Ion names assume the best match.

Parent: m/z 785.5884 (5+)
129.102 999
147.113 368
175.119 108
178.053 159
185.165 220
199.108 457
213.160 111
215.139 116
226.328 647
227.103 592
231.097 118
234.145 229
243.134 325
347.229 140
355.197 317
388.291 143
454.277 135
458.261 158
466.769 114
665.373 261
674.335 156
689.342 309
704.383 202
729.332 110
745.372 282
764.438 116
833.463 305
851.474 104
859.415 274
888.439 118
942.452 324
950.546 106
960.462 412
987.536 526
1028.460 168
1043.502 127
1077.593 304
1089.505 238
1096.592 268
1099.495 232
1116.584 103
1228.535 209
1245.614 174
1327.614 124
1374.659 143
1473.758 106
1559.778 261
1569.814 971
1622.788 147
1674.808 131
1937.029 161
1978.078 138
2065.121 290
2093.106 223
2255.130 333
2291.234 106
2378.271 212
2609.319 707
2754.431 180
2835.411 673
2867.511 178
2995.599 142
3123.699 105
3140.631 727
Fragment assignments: y1 147.113, y2 234.145, y3 347.229, y6 704.383, y9 987.536, y10 1116.584, y11 1245.614, y12 1374.659, y14 1559.778, y15 1674.808, y21 2255.130, y24 2609.319, y26 2835.411, b4 458.261, b6 674.335, b7 745.372, b8 859.415, b9 960.462, b10 1089.505, y1-H2O 129.102, y4-NH3 2+ 215.139, b9-H2O 942.452, internal PEK 355.197
Top candidate: KTEVSEANTEPEPEKPEGVVVN[+0.9840]GKEEEPSVEEVLSK (very strong)
Elemental formula: C167H271N41O67; Precursor mass error: -0.1 ppm; Backbone bonds with an ion: 18 of 35; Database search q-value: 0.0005; Observed mass: 3922.906 Da; Residues whose order the peaks leave open: K1-V4, S5-E6, P11-E12, P13-K15, P16-V21, G23-K24, P28-V30, E31-V33

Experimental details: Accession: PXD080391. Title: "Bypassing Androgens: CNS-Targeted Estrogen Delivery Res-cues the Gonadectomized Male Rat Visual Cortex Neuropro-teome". Species sampled: Rattus norvegicus. Protease used: trypsin. The instrument used was Orbitrap Exploris 480.